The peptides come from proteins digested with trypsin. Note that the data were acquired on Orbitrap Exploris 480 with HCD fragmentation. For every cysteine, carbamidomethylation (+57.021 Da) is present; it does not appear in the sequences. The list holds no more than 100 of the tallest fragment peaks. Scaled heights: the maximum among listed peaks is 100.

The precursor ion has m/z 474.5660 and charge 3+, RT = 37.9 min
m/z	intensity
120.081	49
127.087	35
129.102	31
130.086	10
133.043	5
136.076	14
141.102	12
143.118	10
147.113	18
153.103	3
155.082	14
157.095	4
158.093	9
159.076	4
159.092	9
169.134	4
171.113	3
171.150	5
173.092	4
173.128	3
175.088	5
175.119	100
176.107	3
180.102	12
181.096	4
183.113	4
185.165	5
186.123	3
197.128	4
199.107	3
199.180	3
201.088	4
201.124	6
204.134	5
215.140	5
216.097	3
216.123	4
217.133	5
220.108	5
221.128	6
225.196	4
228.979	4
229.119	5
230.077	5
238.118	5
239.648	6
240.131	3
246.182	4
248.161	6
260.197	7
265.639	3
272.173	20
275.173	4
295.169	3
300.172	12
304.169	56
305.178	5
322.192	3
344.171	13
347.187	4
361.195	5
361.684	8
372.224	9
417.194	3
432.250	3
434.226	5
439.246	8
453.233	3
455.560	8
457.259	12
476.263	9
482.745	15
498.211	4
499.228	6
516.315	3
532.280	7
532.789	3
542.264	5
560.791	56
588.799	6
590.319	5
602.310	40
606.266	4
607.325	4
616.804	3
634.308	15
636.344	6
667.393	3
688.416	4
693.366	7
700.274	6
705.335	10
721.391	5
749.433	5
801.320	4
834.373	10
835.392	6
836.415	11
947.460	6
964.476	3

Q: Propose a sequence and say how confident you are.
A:
1. GPM(ox)GVIEDERFR (confidence 99%)

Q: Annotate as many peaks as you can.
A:
120.081,Imm-F
127.087,a2
129.102,int. GV-28
155.082,b2
157.095,int. GV
158.093,y1-17
175.119,y1
238.118,b3-64
239.648,y3(2+)
304.169,y4(2+)
361.684,y5(2+)
453.233,precursor-64(3+)
455.560,y11(3+)
482.745,y7(2+)
532.280,y8(2+)
560.791,y9(2+)
602.310,y10-64(2+)
607.325,y4
634.308,y10(2+)
705.335,y5-17
834.373,y6-17
947.460,y7-17